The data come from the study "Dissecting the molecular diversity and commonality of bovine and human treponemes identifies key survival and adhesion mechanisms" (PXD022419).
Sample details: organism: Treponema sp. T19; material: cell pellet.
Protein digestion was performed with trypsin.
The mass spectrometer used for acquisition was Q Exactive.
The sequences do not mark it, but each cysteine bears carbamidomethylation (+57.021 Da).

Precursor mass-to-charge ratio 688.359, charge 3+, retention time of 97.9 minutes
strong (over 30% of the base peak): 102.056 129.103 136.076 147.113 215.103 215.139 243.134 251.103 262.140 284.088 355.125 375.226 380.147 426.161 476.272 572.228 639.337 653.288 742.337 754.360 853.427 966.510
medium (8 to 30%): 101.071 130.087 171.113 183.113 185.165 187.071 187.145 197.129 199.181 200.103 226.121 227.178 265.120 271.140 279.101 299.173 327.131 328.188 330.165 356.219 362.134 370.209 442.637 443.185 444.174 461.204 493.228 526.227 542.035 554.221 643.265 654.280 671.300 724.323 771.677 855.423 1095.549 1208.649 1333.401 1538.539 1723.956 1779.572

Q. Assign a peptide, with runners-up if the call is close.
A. EGDAAQVAILELVDYTLDK 0.99

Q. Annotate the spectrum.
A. y1 +K = 147.113, y2 +D = 262.140, y3 +L = 375.226, y4 +T = 476.272, y5 +Y = 639.337, y6 +D = 754.360, y7 +V = 853.427, y8 +L = 966.510, y9 +E = 1095.549, y10 +L = 1208.649, b2 +EG = 187.071, b5 +DAA = 444.174, b6 +Q = 572.228, b7 +V = 671.300, b8 +A = 742.337, b9 +I = 855.423, y1-H2O = 129.103, y1-NH3 = 130.087, b3-H2O = 284.088, b4-H2O = 355.125, b5-H2O = 426.161, b6-H2O = 554.221, b7-H2O = 653.288, b7-NH3 = 654.280, b8-H2O = 724.323, a1 = 102.056, internal-VA = 171.113, internal-TL-CO = 187.145, internal-TL-H2O = 197.129, internal-AQ = 200.103, internal-VD = 215.103, internal-TL = 215.139, internal-LE = 243.134, internal-YT = 265.120, internal-AAQ = 271.140, internal-AQV = 299.173, internal-LVD = 328.188, internal-TLD = 330.165, internal-ILE = 356.219, internal-DYT-H2O = 362.134, internal-AAQV = 370.209, internal-DYT = 380.147, internal-DYTL = 493.228, Imm-Q = 101.071, Imm-Y = 136.076

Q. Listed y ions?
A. y1, y2, y3, y4, y5, y6, y7, y8, y9 and y10.

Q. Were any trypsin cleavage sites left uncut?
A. Missed sites: 0.

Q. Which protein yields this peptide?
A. Large ribosomal subunit protein bL17 (rplQ, A0AA87TFS5, Treponema medium), residues 104 to 122.